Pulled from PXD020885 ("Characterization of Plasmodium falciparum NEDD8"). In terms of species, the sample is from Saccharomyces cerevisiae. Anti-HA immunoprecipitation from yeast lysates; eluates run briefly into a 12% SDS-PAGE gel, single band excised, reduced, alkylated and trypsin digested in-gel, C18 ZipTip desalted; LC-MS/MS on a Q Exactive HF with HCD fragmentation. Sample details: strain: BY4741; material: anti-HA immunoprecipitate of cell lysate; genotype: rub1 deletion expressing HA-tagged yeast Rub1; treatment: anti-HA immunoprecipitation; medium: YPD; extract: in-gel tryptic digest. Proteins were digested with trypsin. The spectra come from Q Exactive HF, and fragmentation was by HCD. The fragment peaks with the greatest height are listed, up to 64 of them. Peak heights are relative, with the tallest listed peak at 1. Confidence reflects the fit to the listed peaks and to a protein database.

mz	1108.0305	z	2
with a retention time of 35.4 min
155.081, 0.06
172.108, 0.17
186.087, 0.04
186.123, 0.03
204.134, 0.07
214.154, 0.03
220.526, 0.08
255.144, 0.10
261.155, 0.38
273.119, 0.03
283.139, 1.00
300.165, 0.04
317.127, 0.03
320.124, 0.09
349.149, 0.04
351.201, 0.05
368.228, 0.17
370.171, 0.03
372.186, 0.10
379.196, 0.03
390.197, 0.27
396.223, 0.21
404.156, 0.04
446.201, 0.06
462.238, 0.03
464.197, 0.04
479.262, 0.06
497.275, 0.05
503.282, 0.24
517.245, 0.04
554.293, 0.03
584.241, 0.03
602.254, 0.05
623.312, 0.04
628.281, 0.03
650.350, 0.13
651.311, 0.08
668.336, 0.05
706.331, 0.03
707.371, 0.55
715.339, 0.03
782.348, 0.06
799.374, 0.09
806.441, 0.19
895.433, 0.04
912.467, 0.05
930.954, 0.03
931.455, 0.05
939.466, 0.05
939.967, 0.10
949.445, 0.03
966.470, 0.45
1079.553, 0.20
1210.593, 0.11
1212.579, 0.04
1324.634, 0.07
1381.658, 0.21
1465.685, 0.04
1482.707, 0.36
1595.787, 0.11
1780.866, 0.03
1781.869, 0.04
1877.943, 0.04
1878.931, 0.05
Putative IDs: {"SSYPGQITGNMIC(cam)VGFLEGGK": 0.99}
Mods: carbamidomethylation on C13 | Calculated monoisotopic mass: 2214.0449 Da | Mass error: +0.7 ppm | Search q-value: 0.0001 | Protein match: Trypsin (P00761) | Protein's organism: Sus scrofa | Stretches of unproven order: S1-Y3, G5-Q6, G20-K21
Labelled peaks: y2 at 204.134, y3 at 261.155, y4 at 390.197, y5 at 503.282, y6 at 650.350, y7 at 707.371, y8 at 806.441, y9 at 966.470, y10 at 1079.553, y11 at 1210.593, y12 at 1324.634, y13 at 1381.658, y14 at 1482.707, y15 at 1595.787, y17 at 1780.866, y18²⁺ at 939.466, y2-H2O at 186.123, y4-H2O at 372.186, y9-NH3 at 949.445, y14-NH3 at 1465.685, y18-NH3²⁺ at 930.954, b3-H2O at 320.124, b6-H2O at 602.254, b7-H2O at 715.339, internal PG at 155.081, internal GQ at 186.087, internal TGN at 273.119, internal PGQ at 283.139, internal C(cam)VG at 317.127, internal PGQI at 396.223, internal TGNM at 404.156, internal YPGQ at 446.201, internal C(cam)VGF at 464.197, internal PGQITG at 554.293, y18-NH3²⁺ isotope at 931.455, y18²⁺ isotope at 939.967, y17 isotope at 1781.869